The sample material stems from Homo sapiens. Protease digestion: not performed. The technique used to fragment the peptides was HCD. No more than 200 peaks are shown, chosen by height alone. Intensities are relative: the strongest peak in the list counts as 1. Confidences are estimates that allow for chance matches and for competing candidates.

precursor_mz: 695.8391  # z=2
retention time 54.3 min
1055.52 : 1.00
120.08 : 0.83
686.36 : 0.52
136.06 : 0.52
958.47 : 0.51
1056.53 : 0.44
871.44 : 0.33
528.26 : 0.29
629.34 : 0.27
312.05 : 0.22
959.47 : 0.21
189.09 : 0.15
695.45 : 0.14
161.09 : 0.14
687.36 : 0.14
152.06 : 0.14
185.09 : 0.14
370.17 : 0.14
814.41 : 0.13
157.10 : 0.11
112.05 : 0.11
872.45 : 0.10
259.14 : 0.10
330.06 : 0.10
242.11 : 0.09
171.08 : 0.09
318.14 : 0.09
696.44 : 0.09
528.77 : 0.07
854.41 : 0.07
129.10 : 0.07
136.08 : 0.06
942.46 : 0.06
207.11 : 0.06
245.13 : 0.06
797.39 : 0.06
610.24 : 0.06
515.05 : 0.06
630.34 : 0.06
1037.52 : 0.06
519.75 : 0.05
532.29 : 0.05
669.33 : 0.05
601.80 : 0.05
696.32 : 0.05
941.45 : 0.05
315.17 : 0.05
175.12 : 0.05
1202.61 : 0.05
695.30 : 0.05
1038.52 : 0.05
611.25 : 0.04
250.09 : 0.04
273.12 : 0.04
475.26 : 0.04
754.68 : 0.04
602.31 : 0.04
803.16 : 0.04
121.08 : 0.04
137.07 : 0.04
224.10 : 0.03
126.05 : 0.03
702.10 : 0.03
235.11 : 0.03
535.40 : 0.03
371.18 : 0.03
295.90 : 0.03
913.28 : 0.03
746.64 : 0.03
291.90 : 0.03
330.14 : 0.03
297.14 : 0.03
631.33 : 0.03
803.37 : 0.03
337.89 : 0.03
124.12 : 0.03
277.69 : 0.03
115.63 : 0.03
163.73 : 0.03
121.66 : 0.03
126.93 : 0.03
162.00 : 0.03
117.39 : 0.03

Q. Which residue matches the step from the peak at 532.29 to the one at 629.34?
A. Gap of 97.05 observed, consistent with residue mass 97.05 for proline (P).

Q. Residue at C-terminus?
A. R (arginine).

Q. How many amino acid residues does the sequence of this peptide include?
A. Residue count: 15.

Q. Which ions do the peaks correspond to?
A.
120.08,imm F
121.08,imm F 13C
129.10,internal-GV-CO
157.10,internal-GV
161.09,a2
171.08,b2-H2O
175.12,y1
185.09,internal-PS
189.09,b2
207.11,internal-SF-CO
224.10,internal-PSG-H2O
235.11,internal-SF
242.11,internal-PSG
245.13,y2-NH3
273.12,internal-SGQ
315.17,y7 2+
318.14,b3-H2O
330.14,internal-SGQG
370.17,internal-PSGQ
371.18,internal-PSGQ 13C
475.26,y5
519.75,y12-NH3 2+
528.26,y12 2+
528.77,y12 2+ 13C
532.29,y6
601.80,y13 2+
602.31,y13 2+ 13C
629.34,y7
630.34,y7 13C
669.33,y8-NH3
686.36,y8
687.36,y8 13C
797.39,y9-NH3
814.41,y9
854.41,y10-NH3
871.44,y10
872.45,y10 13C
941.45,y11-NH3
958.47,y11
959.47,y11 13C
1037.52,y12-H2O
1038.52,y12-H2O 13C
1055.52,y12
1056.53,y12 13C

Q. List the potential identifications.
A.
* TSFPSGQGPGGGVSR: almost certain, 99%